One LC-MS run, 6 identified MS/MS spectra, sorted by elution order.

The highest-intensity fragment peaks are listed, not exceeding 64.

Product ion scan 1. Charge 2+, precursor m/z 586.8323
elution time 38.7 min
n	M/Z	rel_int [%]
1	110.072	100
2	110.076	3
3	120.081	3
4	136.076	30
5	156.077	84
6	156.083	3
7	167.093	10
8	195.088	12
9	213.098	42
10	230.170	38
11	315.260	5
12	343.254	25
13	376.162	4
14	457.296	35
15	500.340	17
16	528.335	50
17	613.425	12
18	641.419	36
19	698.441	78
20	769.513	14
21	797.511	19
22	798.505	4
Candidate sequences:
1. (+229.16)-LNALGVYGH, probability 0.99
What each peak is: 156.077 -> y1; 213.098 -> y2; 376.162 -> y3; 343.254 -> b1; 457.296 -> b2; 528.335 -> b3; 641.419 -> b4; 698.441 -> b5; 797.511 -> b6; 195.088 -> y2-18; 315.260 -> a1; 500.340 -> a3; 613.425 -> a4; 769.513 -> a6; 110.072 -> imm. H; 136.076 -> imm. Y; 230.170 -> intact tag

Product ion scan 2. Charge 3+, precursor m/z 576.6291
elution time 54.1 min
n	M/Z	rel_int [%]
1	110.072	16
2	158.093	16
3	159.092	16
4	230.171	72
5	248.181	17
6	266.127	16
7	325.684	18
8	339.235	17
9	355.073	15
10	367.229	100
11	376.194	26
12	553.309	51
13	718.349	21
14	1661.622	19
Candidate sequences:
1. (+229.16)-HWPFNVINDNSR, probability 0.90
What each peak is: 376.194 -> y3; 718.349 -> y6; 367.229 -> b1; 553.309 -> b2; 325.684 -> b3^2; 158.093 -> y1-17; 339.235 -> a1; 110.072 -> imm. H; 159.092 -> imm. W; 230.171 -> intact tag

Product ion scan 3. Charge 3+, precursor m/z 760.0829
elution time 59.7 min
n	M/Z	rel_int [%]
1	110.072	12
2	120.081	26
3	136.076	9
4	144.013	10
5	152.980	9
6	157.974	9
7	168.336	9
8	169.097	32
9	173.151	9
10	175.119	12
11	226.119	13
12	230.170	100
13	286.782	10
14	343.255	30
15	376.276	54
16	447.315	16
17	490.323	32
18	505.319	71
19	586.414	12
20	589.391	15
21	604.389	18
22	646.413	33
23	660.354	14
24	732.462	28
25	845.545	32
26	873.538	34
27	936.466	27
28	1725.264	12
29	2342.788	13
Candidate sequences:
1. (+229.16)-LFVGNLPAGTTEEDVEK(+229.16) with an M+1 precursor, probability 0.99
What each peak is: 376.276 -> y1; 505.319 -> y2; 604.389 -> y3; 343.255 -> b1; 490.323 -> b2; 589.391 -> b3; 646.413 -> b4; 873.538 -> b6; 845.545 -> a6; 169.097 -> PA internal; 226.119 -> PAG internal; 120.081 -> imm. F; 230.170 -> intact tag

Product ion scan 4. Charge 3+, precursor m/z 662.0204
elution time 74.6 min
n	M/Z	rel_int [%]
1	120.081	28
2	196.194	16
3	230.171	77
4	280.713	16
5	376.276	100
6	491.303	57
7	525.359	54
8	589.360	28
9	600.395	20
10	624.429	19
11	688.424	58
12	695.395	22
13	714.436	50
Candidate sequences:
1. (+229.16)-M(+15.99)IVVIEDQDGFDK(+229.16) with an M+1 precursor, probability 0.90
What each peak is: 376.276 -> y1; 491.303 -> y2; 695.395 -> y4; 589.360 -> b3; 688.424 -> b4; 525.359 -> b3-64; 624.429 -> b4-64; 120.081 -> imm. F; 230.171 -> intact tag

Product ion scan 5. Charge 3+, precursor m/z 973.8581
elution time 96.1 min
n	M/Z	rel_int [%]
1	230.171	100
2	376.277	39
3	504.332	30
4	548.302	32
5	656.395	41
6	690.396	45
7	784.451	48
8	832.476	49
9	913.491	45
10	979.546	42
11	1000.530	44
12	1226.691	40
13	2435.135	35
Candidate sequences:
1. (+229.16)-QQGIQESLIQSDAQALFAAGEQK(+229.16) with an M+1 precursor, probability 0.90
What each peak is: 376.277 -> y1; 504.332 -> y2; 690.396 -> y4; 832.476 -> y6; 979.546 -> y7; 656.395 -> b4; 784.451 -> b5; 913.491 -> b6; 1000.530 -> b7; 1226.691 -> b9; 230.171 -> intact tag

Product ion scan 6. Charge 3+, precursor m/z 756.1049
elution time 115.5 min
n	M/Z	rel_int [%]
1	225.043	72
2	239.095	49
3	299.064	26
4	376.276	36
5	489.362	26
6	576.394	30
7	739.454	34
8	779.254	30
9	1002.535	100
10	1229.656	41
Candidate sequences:
1. (+229.16)-TILESNDIGGLLAYSLK(+229.16) with an M+1 precursor, probability 0.90
What each peak is: 376.276 -> y1; 489.362 -> y2; 576.394 -> y3; 739.454 -> y4; 1002.535 -> b7; 1229.656 -> b10

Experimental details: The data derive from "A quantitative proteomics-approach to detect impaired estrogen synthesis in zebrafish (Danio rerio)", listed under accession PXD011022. Origin (species): Danio rerio. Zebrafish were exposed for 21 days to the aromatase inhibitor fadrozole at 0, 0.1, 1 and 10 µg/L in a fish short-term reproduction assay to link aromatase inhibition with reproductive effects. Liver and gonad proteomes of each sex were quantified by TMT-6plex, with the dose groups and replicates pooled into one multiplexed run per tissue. Conditions of this sample: material: testis; time: 21 days exposure. The proteins had been digested by trypsin. Acquisition instrument: Q Exactive.